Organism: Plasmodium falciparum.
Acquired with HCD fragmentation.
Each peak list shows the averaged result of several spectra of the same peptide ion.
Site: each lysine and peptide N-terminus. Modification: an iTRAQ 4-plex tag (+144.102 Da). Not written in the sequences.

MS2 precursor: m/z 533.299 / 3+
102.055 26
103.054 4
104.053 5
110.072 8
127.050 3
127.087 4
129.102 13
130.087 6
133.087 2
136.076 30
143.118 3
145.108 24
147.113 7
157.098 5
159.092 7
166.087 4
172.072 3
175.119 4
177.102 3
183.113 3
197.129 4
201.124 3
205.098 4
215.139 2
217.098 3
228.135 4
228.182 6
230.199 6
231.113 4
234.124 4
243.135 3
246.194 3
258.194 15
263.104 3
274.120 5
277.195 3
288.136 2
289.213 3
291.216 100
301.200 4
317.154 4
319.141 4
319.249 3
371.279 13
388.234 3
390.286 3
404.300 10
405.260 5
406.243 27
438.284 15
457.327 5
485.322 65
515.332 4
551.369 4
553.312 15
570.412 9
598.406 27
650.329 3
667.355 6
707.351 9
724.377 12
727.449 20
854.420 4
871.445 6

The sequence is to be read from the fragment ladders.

At charge 3+, a precursor m/z of 533.299 gives a neutral mass of 1596.875 Da.

From a start of water plus a proton (19.018), the y ions read from the C-terminal end:
y1 291.216: +272.198 = K(+144.10)
y2 406.243: +115.027 = D
y3 553.312: +147.069 = F
y4 667.355: +114.043 = N
y5 724.377: +57.022 = G
y6 871.445: +147.068 = F
The gap from the last y ion to the whole peptide (MH+) is 726.44, which corresponds to a gap, left open

With a proton (1.007) as the starting point, the b ladder from the N-terminus reads:
b1 258.194: +257.187 = L/I with the terminal +144.10
b2 371.279: +113.085 = L/I
b3 485.322: +114.043 = N
b4 598.406: +113.084 = L/I
b5 727.449: +129.043 = E

We match the spectrum to IINIEFGNFDK, calculated mass 1596.876 Da. These steps cannot tell L from I.

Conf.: confident
Explained peaks:
102.055  imm(E)
145.108  intact tag
172.072  int(GN)
177.102  int(FG-CO)
205.098  int(FG)
215.139  int(IE-CO)
228.135  int(IN)
230.199  a1
243.135  int(IE)
258.194  b1
263.104  int(FD)
291.216  y1
319.141  int(FGN)
371.279  b2
388.234  y2-H2O
406.243  y2
457.327  a3
485.322  b3
553.312  y3
570.412  a4
598.406  b4
650.329  y4-NH3
667.355  y4
707.351  y5-NH3
724.377  y5
727.449  b5
854.420  y6-NH3
871.445  y6